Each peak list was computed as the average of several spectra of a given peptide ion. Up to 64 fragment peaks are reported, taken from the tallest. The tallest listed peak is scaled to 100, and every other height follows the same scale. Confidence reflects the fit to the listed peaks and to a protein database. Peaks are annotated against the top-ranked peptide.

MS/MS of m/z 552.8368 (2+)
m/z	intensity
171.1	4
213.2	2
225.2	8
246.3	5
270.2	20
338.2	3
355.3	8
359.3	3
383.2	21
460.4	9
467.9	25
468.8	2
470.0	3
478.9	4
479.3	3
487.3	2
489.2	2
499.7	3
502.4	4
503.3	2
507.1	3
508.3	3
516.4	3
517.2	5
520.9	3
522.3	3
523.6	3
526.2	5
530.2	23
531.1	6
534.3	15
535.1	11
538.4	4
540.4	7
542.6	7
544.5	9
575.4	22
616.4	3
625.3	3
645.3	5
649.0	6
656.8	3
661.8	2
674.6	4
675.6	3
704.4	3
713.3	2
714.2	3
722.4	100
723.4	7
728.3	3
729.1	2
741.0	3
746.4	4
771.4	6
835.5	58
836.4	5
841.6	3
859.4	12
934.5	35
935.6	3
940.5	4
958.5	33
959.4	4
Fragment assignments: {"359.3": "y3 +LVK", "460.4": "y4 +T", "575.4": "y5 +D", "722.4": "y6 +F", "835.5": "y7 +L", "934.5": "y8 +V", "467.9": "y8^2", "171.1": "b2 +GI", "270.2": "b3 +V", "383.2": "b4 +L", "530.2": "b5 +F", "645.3": "b6 +D", "746.4": "b7 +T", "859.4": "b8 +L", "958.5": "b9 +V", "704.4": "y6-H2O", "728.3": "b7-H2O", "940.5": "b9-H2O", "355.3": "a4", "531.1": "b5 13C", "723.4": "y6 13C", "836.4": "y7 13C", "935.6": "y8 13C", "959.4": "b9 13C"}
Rank 1: GIVLFDTLVK
Assignment confidence: 0.99
Could also be: none
Modifications: none; Calculated monoisotopic mass: 1103.6590 Da; Cleavages seen: 8 of 9; Source protein: Probable CAAX prenyl protease 1 (SPAC3H1.05, Q10071)

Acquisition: The sample material stems from Schizosaccharomyces pombe. Fragmentation: CID. Low-resolution MS/MS; allow 0.5 m/z on fragment masses.